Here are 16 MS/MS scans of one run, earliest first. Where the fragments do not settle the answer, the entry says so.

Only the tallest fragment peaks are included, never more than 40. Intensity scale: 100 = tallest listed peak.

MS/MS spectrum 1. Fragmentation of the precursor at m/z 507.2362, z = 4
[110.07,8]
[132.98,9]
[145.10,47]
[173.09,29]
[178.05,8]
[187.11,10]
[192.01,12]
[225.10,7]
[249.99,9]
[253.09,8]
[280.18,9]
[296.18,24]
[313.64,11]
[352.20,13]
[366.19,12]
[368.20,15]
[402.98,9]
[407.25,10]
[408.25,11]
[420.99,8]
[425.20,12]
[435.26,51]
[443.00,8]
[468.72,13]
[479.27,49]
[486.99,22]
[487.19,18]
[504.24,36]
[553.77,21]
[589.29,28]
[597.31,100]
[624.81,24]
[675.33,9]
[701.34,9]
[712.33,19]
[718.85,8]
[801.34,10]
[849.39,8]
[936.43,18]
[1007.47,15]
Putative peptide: TAEGSGSSTAAVASHDPSHTR
Reliability: near certain
Intensity explained: 55%
Backbone bonds with an ion: 11 of 20
Taxon: Mycobacterium tuberculosis
Neutral mass: 2024.916 Da
Identified fragments: 110.07 imm(H), 145.10 a2, 173.09 b2, 225.10 internal-SH, 253.09 internal-HD, 425.20 y7(2+), 468.72 y8(2+), 504.24 y9(2+), 553.77 y10(2+), 589.29 y11(2+), 597.31 y5, 624.81 y12(2+), 675.33 y13(2+), 712.33 y6, 718.85 y14(2+), 849.39 y7, 936.43 y8, 1007.47 y9

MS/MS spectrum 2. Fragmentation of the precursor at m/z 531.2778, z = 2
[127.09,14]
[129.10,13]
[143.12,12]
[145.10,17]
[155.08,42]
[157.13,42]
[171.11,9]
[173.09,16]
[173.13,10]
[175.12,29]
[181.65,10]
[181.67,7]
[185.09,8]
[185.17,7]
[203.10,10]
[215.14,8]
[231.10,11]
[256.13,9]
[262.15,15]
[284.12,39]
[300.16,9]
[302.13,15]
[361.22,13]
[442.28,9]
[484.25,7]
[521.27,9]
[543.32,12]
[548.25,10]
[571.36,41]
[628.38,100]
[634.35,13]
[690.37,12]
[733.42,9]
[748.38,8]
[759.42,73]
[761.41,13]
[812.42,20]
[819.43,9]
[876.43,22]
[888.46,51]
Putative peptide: ATEMGPLVSR isolated at M+1
Reliability: near certain
Intensity explained: 60%
Backbone bonds with an ion: 7 of 9
Taxon: Mycobacterium tuberculosis
Neutral mass: 1060.541 Da (M+1 peak)
Identified fragments: 145.10 a2, 155.08 b2-H2O, 173.09 b2, 175.12 y1, 203.10 internal-TE-CO, 231.10 internal-TE, 262.15 y2, 284.12 b3-H2O, 302.13 b3, 361.22 y3, 571.36 y5, 628.38 y6, 759.42 y7, 888.46 y8

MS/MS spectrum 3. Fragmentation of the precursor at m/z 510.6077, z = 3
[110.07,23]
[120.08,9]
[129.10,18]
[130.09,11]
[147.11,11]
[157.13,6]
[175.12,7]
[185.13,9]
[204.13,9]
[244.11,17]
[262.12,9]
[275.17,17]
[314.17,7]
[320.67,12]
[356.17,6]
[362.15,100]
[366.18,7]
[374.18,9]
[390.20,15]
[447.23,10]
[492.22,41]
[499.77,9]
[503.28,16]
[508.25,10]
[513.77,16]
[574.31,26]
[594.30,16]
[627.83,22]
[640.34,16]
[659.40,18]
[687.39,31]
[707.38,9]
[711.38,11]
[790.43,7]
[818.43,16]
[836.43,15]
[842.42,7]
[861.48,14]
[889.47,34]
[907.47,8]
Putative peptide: VRNFGIMAHIDAGK isolated at M+1
Reliability: near certain
Intensity explained: 55%
Backbone bonds with an ion: 9 of 13
Taxon: Mycobacterium tuberculosis
Neutral mass: 1528.801 Da (M+1 peak)
Identified fragments: 110.07 imm(H), 120.08 b2-NH3(2+), 129.10 y1-H2O, 130.09 y1-NH3, 147.11 y1, 204.13 y2, 275.17 y3, 320.67 y6(2+), 366.18 internal-HID, 390.20 y4, 503.28 y5, 513.77 b9(2+), 574.31 b5, 627.83 b11(2+), 640.34 y6, 659.40 a6, 687.39 b6, 711.38 y7, 818.43 b7, 842.42 y8, 861.48 a8, 889.47 b8

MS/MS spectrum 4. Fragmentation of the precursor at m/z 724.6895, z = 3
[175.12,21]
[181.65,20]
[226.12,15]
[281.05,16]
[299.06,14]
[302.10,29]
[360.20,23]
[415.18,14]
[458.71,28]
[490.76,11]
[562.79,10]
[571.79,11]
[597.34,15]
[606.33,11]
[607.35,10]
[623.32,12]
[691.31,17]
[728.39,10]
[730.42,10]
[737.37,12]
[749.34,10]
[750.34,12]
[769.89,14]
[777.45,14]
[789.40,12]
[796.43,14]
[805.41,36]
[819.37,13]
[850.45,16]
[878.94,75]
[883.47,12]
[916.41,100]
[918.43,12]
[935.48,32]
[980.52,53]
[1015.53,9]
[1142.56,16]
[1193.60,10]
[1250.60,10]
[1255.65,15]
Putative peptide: DGELFARPQQLPQTDDQGR isolated at M+1
Reliability: near certain
Intensity explained: 61%
Backbone bonds with an ion: 11 of 18
Taxon: Mycobacterium tuberculosis
Neutral mass: 2171.047 Da (M+1 peak)
Identified fragments: 175.12 y1, 226.12 internal-PQ, 302.10 b3, 360.20 y3, 415.18 b4, 458.71 y8(2+), 562.79 b10-H2O(2+), 571.79 b10(2+), 691.31 y6, 769.89 y13(2+), 789.40 b7, 805.41 y14(2+), 819.37 y7, 878.94 y15(2+), 916.41 y8, 935.48 y16(2+), 1142.56 b10, 1255.65 b11

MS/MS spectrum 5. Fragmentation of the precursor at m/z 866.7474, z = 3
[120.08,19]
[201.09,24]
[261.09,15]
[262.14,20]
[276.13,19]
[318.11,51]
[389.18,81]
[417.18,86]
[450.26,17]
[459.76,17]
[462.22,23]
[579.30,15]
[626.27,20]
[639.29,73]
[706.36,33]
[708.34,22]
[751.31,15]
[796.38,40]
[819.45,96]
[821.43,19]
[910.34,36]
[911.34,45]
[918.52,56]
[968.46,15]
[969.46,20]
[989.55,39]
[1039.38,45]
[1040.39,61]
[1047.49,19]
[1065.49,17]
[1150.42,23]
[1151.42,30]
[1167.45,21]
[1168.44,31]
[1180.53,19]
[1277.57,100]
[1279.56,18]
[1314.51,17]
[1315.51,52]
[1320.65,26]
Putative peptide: AALAHAGGGIVAESDPDDELEETTTK isolated at M+1
Reliability: very likely
Intensity explained: 42%
Backbone bonds with an ion: 11 of 25
Taxon: Mycobacterium tuberculosis
Neutral mass: 2597.220 Da (M+1 peak)
Identified fragments: 201.09 internal-AE, 450.26 y4, 459.76 b11(2+), 579.30 y5, 639.29 y11(2+), 706.36 b9, 708.34 y6, 819.45 b10, 821.43 y7, 918.52 b11, 989.55 b12, 1047.49 y9-H2O, 1065.49 y9, 1180.53 y10, 1277.57 y11, 1320.65 b15

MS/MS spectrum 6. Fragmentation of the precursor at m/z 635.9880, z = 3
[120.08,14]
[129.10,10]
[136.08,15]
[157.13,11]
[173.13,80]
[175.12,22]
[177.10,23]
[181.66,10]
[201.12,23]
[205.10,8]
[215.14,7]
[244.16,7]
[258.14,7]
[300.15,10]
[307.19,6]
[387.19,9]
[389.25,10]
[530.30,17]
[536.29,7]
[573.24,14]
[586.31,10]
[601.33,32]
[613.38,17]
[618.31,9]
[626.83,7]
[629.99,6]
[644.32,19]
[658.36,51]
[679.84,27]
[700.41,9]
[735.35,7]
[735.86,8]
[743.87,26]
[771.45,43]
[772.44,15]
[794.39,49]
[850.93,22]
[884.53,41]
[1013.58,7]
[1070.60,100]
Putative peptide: GFLTQASEAAGRDPDTLR isolated at M+1
Reliability: near certain
Intensity explained: 34%
Backbone bonds with an ion: 9 of 17
Taxon: Mycobacterium tuberculosis
Neutral mass: 1904.942 Da (M+1 peak)
Identified fragments: 120.08 imm(F), 175.12 y1, 177.10 a2, 205.10 b2, 389.25 y3, 536.29 y10(2+), 601.33 y5, 644.32 y12(2+), 679.84 y13(2+), 735.35 y14-NH3(2+), 735.86 y14-NH3(2+) isotope, 743.87 y14(2+), 794.39 y15(2+), 850.93 y16(2+)

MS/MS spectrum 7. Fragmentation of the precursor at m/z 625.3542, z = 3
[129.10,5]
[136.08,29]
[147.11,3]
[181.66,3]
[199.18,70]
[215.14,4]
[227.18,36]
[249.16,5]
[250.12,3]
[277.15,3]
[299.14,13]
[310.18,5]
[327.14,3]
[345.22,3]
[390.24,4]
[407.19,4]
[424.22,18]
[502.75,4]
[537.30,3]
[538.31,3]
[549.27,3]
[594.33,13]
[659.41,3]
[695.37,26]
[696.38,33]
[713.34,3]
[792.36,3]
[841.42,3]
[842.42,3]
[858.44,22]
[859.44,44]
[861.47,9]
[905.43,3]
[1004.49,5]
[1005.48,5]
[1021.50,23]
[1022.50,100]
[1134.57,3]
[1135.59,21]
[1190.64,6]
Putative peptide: IEQALKPGDYVVVQVSK isolated at M+1
Reliability: toss-up
Neutral mass: 1873.041 Da (M+1 peak)
Identified fragments: 129.10 y1-H2O, 136.08 imm(Y), 147.11 y1, 215.14 a2, 424.22 b4-H2O, 537.30 b5-H2O, 538.31 b5-H2O isotope, 659.41 y6, 1190.64 y11

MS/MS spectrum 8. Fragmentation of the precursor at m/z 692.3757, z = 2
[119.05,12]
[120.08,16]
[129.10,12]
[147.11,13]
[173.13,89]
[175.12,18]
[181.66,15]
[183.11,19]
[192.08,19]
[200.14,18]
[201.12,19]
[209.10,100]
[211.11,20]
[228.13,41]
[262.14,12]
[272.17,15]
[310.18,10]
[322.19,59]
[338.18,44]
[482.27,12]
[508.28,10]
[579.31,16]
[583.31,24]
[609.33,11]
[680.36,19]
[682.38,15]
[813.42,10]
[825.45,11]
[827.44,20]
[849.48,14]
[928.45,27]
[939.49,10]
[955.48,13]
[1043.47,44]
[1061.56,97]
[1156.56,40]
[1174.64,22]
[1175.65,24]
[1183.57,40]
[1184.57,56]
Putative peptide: AHLPDVALLDYR isolated at M+1
Reliability: very likely
Intensity explained: 36%
Backbone bonds with an ion: 5 of 11
Taxon: Mycobacterium tuberculosis
Neutral mass: 1382.737 Da (M+1 peak)
Identified fragments: 175.12 y1, 209.10 b2, 322.19 b3, 338.18 y2, 579.31 y10-NH3(2+), 849.48 y7, 1061.56 y9, 1174.64 y10, 1175.65 y10 isotope

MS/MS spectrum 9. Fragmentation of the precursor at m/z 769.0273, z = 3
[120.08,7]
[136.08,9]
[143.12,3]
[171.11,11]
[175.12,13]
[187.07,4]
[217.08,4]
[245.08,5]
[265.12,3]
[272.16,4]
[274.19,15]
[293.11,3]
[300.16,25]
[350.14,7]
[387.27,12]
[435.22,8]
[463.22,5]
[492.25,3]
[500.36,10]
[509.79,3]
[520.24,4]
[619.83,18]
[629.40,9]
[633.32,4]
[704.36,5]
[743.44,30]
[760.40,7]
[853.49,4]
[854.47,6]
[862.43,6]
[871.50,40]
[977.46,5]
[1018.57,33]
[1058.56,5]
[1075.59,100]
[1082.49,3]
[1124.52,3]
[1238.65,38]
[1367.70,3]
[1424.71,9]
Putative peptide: DETGIDLHAEVFDGTATDLER isolated at M+1
Reliability: very likely
Intensity explained: 10%
Backbone bonds with an ion: 7 of 20
Taxon: Mycobacterium tuberculosis
Neutral mass: 2304.060 Da (M+1 peak)
Identified fragments: 120.08 imm(F), 175.12 y1, 217.08 a2, 245.08 b2, 633.32 y5, 704.36 y6, 862.43 y8, 977.46 y9, 1124.52 y10

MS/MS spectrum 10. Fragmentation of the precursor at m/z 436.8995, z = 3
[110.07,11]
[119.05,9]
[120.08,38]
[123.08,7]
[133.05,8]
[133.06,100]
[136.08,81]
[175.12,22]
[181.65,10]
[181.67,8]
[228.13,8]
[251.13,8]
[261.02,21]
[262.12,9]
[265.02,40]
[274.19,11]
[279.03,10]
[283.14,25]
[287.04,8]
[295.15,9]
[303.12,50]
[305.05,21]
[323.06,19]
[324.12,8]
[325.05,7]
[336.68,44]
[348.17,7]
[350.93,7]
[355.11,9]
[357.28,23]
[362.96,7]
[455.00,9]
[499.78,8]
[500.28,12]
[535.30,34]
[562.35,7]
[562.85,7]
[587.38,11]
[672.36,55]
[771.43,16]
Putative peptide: YFGGLVHGLW(+3.99)R
Reliability: very likely
Intensity explained: 45%
Backbone bonds with an ion: 5 of 10
Taxon: Mycobacterium tuberculosis
Neutral mass: 1307.677 Da
Identified fragments: 110.07 imm(H), 120.08 imm(F), 136.08 imm(Y), 175.12 y1, 228.13 internal-GGL, 262.12 internal-FGG, 283.14 a2, 336.68 y5(2+), 348.17 y2-NH3, 499.78 y9(2+), 535.30 y4, 672.36 y5, 771.43 y6

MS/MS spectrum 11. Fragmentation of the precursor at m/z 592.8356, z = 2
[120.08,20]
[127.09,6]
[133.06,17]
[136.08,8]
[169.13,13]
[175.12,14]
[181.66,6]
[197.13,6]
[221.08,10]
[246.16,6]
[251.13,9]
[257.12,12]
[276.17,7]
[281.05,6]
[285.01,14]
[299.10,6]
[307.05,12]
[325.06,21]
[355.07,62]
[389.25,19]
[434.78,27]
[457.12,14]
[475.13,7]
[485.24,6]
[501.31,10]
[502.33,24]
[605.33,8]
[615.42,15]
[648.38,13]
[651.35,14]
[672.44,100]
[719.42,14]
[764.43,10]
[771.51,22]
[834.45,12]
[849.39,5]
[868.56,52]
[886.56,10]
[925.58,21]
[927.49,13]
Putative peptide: N(+0.98)GSGPVGLILTR
Reliability: near certain
Intensity explained: 49%
Backbone bonds with an ion: 9 of 11
Taxon: Mycobacterium tuberculosis
Neutral mass: 1183.657 Da
Identified fragments: 169.13 internal-PV-CO, 175.12 y1, 197.13 internal-PV, 276.17 y2, 299.10 b4-H2O, 389.25 y3, 434.78 y8(2+), 502.33 y4, 615.42 y5, 672.44 y6, 771.51 y7, 868.56 y8, 925.58 y9

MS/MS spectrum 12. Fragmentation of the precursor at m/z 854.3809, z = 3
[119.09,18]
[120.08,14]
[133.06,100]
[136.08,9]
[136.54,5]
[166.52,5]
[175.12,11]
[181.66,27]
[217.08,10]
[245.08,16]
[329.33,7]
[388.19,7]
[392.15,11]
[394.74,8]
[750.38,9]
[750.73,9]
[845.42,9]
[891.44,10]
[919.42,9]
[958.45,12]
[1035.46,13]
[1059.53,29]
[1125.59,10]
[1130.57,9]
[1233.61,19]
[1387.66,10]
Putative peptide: DEFVTMDMGFDAAAPAPEHQPGAR isolated at M+1
Reliability: very likely
Intensity explained: 36%
Backbone bonds with an ion: 9 of 23
Taxon: Mycobacterium tuberculosis
Neutral mass: 2560.121 Da (M+1 peak)
Identified fragments: 120.08 imm(F), 175.12 y1, 217.08 a2, 245.08 b2, 392.15 b3, 891.44 y8, 919.42 y18(2+), 1035.46 y20(2+), 1059.53 y10, 1130.57 y11, 1387.66 y14

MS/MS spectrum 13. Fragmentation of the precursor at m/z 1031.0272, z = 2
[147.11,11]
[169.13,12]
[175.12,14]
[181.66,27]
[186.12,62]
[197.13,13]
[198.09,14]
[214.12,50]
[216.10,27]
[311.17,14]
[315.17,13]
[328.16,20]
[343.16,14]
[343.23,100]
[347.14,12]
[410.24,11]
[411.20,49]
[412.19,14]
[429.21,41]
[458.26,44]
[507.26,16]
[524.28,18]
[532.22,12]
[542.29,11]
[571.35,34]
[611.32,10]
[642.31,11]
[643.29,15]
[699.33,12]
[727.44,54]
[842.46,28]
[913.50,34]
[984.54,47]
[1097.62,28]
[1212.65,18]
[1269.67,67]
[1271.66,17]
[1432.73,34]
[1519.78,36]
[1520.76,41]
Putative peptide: NVNTLSYGDLAADGVIDPVK
Reliability: near certain
Intensity explained: 80%
Backbone bonds with an ion: 16 of 19
Taxon: Mycobacterium tuberculosis
Neutral mass: 2060.040 Da
Identified fragments: 147.11 y1, 169.13 internal-PV-CO, 186.12 a2, 197.13 internal-PV, 198.09 internal-NT-H2O, 214.12 b2, 216.10 internal-NT, 315.17 internal-VNT, 328.16 b3, 343.16 internal-ADGV, 343.23 y3, 411.20 b4-H2O, 429.21 b4, 458.26 y4, 524.28 b5-H2O, 542.29 b5, 571.35 y5, 611.32 b6-H2O, 727.44 y7, 842.46 y8, 913.50 y9, 984.54 y10, 1097.62 y11, 1212.65 y12, 1269.67 y13, 1432.73 y14, 1519.78 y15

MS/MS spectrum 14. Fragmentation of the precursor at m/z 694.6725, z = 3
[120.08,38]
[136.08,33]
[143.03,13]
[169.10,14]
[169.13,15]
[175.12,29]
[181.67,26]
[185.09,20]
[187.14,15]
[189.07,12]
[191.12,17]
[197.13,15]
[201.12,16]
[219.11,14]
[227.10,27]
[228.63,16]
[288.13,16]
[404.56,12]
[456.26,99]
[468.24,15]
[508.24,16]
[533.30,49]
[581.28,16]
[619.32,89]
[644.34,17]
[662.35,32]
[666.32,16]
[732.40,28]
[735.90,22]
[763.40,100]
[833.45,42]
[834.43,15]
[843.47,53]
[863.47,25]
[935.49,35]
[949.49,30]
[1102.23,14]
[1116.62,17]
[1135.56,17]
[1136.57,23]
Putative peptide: GDGDFFAPSAPSVTLYPPSR isolated at M+1
Reliability: very likely
Intensity explained: 33%
Backbone bonds with an ion: 5 of 19
Taxon: Mycobacterium tuberculosis
Neutral mass: 2080.996 Da (M+1 peak)
Identified fragments: 120.08 imm(F), 136.08 imm(Y), 175.12 y1, 228.63 y4(2+), 456.26 y4, 619.32 y5, 732.40 y6, 833.45 y7

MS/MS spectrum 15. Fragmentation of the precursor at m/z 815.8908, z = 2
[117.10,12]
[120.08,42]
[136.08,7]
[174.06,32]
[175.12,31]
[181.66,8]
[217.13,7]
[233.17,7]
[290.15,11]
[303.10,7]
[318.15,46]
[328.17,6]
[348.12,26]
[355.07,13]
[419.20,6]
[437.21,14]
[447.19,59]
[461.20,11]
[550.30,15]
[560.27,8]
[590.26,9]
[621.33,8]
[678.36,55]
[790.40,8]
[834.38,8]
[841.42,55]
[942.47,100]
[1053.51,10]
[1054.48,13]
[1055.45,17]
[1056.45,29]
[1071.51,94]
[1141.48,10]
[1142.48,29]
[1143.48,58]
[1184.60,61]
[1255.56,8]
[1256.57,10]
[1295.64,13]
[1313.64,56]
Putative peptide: VW(+31.99)ELETYGALFDR
Reliability: very likely
Intensity explained: 71%
Backbone bonds with an ion: 11 of 12
Taxon: Mycobacterium tuberculosis
Neutral mass: 1629.767 Da
Identified fragments: 120.08 imm(F), 136.08 imm(Y), 175.12 y1, 290.15 y2, 318.15 b2, 348.12 internal-W(+31.99)E, 419.20 a3, 437.21 y3, 447.19 b3, 461.20 internal-W(+31.99)EL, 550.30 y4, 560.27 b4, 621.33 y5, 678.36 y6, 841.42 y7, 942.47 y8, 1053.51 y9-H2O, 1054.48 y9-NH3, 1071.51 y9, 1184.60 y10, 1313.64 y11

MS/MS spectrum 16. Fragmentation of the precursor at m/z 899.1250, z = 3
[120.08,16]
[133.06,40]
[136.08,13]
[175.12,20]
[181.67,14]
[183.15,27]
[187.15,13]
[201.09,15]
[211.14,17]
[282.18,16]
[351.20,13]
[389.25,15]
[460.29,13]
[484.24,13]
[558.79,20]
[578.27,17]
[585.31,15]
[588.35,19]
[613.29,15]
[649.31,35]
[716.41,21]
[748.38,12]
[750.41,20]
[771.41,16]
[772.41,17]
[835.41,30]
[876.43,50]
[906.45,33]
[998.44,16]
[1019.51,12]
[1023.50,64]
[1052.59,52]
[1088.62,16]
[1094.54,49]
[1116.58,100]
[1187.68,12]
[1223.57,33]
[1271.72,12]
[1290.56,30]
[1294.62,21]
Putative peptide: TLATGIYAAGDC(+57.02)TGLLPLASVAAM(+15.99)QGR isolated at M+1
Reliability: very likely
Intensity explained: 43%
Backbone bonds with an ion: 8 of 26
Taxon: Mycobacterium tuberculosis
Neutral mass: 2694.353 Da (M+1 peak)
Identified fragments: 136.08 imm(Y), 175.12 y1, 187.15 a2, 282.18 internal-PLA, 558.79 y11(2+), 578.27 y5, 585.31 y6-CH4SO, 649.31 y6, 748.38 y7, 771.41 y8-CH4SO, 772.41 y8-CH4SO isotope, 835.41 y8, 906.45 y9, 1019.51 y10, 1052.59 y11-CH4SO, 1116.58 y11

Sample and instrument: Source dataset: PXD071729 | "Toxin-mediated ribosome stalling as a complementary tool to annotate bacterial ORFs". Sample source (organism): Mycobacterium tuberculosis H37Rv. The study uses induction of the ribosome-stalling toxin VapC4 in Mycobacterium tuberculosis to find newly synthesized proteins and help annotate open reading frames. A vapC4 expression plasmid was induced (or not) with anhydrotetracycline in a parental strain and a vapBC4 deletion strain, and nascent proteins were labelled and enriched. Digestion was done with trypsin. Analysis was carried out on Orbitrap Eclipse.